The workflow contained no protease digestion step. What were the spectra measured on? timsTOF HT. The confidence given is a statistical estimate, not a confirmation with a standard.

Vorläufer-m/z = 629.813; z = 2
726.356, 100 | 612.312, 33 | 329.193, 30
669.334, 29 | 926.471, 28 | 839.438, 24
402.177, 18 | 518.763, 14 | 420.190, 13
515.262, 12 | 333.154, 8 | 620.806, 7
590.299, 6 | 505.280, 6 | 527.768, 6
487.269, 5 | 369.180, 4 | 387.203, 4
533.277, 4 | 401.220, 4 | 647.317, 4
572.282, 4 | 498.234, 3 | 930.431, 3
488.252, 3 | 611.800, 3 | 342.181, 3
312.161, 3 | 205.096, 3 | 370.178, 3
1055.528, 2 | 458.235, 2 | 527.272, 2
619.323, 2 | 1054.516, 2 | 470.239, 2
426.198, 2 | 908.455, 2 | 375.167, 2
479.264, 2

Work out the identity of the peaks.
| m/z | ion |
|---|---|
| 205.10 | b2 |
| 312.16 | y3-NH3 |
| 329.19 | y3 |
| 333.15 | b3 |
| 402.18 | b4-H2O |
| 420.19 | b4 |
| 458.24 | y4 |
| 498.23 | y5-NH3 |
| 505.28 | a5 |
| 515.26 | y5 |
| 518.76 | y11-H2O++ |
| 527.77 | y11++ |
| 533.28 | b5 |
| 572.28 | b6-H2O |
| 590.30 | b6 |
| 612.31 | y6 |
| 619.32 | a7 |
| 620.81 | parent-H2O++ |
| 647.32 | b7 |
| 669.33 | y7 |
| 726.36 | y8 |
| 839.44 | y9 |
| 908.46 | y10-H2O |
| 926.47 | y10 |
| 930.43 | b10 |
| 1054.52 | y11 |
| 1055.53 | y11 isotope |

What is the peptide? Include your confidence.
GFQSLGGPGEPGR, secure

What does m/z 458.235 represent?
The signal at m/z 458.235 is annotated y4: the last 4 residues (EPGR), charge 1+.

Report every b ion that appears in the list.
b2, b3, b4, b5, b6, b7 and b10.

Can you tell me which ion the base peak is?
The identity of the m/z 726.356 peak is y8: the last 8 residues (GGPGEPGR), charge 1+.

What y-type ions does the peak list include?
y3, y4, y5, y6, y7, y8, y9, y10 and y11.